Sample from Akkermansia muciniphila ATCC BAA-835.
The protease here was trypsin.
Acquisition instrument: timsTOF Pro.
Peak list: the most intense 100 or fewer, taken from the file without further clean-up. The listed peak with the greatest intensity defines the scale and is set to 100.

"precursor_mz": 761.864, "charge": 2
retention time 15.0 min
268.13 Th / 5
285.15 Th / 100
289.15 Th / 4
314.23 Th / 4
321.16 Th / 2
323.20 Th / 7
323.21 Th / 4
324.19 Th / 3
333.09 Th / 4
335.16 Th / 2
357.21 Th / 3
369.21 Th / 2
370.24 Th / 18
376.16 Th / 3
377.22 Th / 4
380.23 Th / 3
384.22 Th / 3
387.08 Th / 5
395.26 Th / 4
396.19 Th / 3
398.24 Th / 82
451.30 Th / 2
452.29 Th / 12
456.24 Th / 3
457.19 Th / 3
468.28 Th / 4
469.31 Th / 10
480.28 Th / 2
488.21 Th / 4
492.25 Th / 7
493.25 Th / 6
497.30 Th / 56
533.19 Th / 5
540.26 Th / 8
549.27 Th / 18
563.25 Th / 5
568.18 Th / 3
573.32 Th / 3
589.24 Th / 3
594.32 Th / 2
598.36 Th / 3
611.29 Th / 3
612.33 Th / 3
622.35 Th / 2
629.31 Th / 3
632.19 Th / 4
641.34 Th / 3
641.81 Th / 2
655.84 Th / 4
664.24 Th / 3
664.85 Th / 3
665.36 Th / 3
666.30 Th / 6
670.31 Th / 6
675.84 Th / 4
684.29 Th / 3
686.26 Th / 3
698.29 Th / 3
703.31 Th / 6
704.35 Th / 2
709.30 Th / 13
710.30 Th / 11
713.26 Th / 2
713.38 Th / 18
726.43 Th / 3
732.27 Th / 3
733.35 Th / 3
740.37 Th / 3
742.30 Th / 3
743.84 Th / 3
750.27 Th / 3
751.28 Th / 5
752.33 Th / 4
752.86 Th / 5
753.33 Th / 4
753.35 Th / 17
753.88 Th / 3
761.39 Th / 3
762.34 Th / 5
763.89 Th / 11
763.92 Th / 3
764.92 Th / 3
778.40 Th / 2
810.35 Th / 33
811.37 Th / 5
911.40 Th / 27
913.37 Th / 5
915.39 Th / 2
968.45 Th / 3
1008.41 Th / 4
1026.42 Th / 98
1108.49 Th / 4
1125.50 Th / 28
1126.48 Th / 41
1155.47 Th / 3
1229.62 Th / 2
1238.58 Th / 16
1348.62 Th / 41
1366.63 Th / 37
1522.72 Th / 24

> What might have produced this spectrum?
GVQIVDTTC(+57.02)GDVMK
Est. probability: 99%

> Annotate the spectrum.
y3 = 377.22, y4 = 492.25, y5 = 549.27, y6 = 709.30, y7 = 810.35, y8 = 911.40, y9 = 1026.42, y10 = 1125.50, y10(2+) = 563.25, y11 = 1238.58, y12 = 1366.63, y13(2+) = 733.35, b3 = 285.15, b4 = 398.24, b5 = 497.30, b6 = 612.33, b7 = 713.38, y9-18 = 1008.41, y12-18 = 1348.62, b3-17 = 268.13, b4-18 = 380.23, b5-17 = 480.28, b6-18 = 594.32, a4 = 370.24, a5 = 469.31, p-18(2+) = 752.86, p-17(2+) = 753.35, p = 1522.72, int. C(+57.02)GD = 333.09, int. QIVD = 456.24, y6 M+1 = 710.30

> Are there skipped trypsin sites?
Missed cleavages: none.

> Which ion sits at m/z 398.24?
m/z 398.24 is b4: the first 4 residues (GVQI), charge 1+.

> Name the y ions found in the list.
y3, y4, y5, y6, y7, y8, y9, y10, y11, y12 and y13.

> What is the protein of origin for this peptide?
4-hydroxy-3-methylbut-2-enyl diphosphate reductase (ispH, B2UM22), residues 144 to 157.